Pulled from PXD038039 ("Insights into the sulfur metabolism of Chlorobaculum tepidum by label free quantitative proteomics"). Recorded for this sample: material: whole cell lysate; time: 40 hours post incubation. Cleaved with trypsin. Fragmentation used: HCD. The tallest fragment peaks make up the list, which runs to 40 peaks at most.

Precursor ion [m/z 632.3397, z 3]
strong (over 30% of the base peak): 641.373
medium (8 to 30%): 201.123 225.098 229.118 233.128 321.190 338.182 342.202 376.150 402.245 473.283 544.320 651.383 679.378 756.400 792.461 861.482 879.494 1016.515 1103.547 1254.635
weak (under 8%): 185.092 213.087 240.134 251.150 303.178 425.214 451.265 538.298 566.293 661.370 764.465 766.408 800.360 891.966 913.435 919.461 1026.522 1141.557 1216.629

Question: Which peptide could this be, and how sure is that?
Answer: IDILSHLSPYDPAAVQR
Match confidence: high, 99%
Lower-ranked matches: none close

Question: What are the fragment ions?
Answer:
int. SP: 185.092
a2: 201.123
int. DP: 213.087
int. SH: 225.098
b2: 229.118
int. PAA: 240.134
int. HL: 251.150
y2: 303.178
y6^2+: 321.190
int. LSH: 338.182
b3: 342.202
int. PYD: 376.150
y3: 402.245
int. SHLS: 425.214
int. ILSH: 451.265
y4: 473.283
y5: 544.320
y6: 641.373
a6: 651.383
b6-18: 661.370
b6: 679.378
y7: 756.400
a7: 764.465
b7: 792.461
b8-18: 861.482
b8: 879.494
y8: 919.461
y9: 1016.515
y10: 1103.547
y11: 1216.629
b11: 1254.635

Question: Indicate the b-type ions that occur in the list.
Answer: b2, b3, b6, b7, b8 and b11.

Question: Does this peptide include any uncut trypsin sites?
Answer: No missed cleavages.

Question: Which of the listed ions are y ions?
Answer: y2, y3, y4, y5, y6, y7, y8, y9, y10 and y11.

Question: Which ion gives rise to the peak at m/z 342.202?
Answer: Identity of m/z 342.202: b3 - the first 3 residues (IDI), charge 1+.